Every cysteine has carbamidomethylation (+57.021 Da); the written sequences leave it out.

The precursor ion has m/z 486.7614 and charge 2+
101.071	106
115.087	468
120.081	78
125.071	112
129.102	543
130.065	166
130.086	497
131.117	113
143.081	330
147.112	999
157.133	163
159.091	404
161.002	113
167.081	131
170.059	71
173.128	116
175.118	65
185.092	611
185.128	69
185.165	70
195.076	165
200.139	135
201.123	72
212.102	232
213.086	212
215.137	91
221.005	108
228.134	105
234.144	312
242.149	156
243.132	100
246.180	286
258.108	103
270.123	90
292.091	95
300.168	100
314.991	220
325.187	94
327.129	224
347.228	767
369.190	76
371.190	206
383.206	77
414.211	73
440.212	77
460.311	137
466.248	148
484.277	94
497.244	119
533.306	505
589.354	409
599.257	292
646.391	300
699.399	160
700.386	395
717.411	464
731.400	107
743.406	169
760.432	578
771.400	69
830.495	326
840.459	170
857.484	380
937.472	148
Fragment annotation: 147.112 = y1 | 246.180 = y2 | 347.228 = y3 | 533.306 = y4 | 646.391 = y5 | 760.432 = y6 | 857.484 = y7 | 213.086 = b2 | 327.129 = b3 | 440.212 = b4 | 129.102 = y1-H2O | 130.086 = y1-NH3 | 743.406 = y6-NH3 | 840.459 = y7-NH3 | 195.076 = b2-H2O | 185.092 = a2 | 173.128 = internal TV-CO | 200.139 = internal NL-CO | 201.123 = internal TV | 212.102 = internal PN | 228.134 = internal NL | 300.168 = internal LW | 325.187 = internal PNL | 414.211 = internal NLW | 159.091 = imm(W)
Likeliest peptide: DPNLWTVK
Reliability: high, 99%
Bond coverage: 7 of 7
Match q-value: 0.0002
Precursor neutral mass: 971.508 Da
Order taken from the database: none

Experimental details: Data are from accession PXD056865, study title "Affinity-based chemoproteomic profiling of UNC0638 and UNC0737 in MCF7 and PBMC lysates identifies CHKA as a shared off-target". This one is from Homo sapiens. Affinity-based chemoproteomics was used to find protein targets of the G9a/GLP inhibitor UNC0638 and its inactive control UNC0737. A biotinylated UNC0638 analogue on streptavidin beads enriched binders from MCF7 or PBMC lysates pre-incubated with DMSO, UNC0638 or UNC0737 as competitors. Proteins were cut into peptides with trypsin. The instrument in this experiment was Q Exactive. Multiply charged fragments may be listed at their singly charged m/z, since the data were charge-deconvoluted.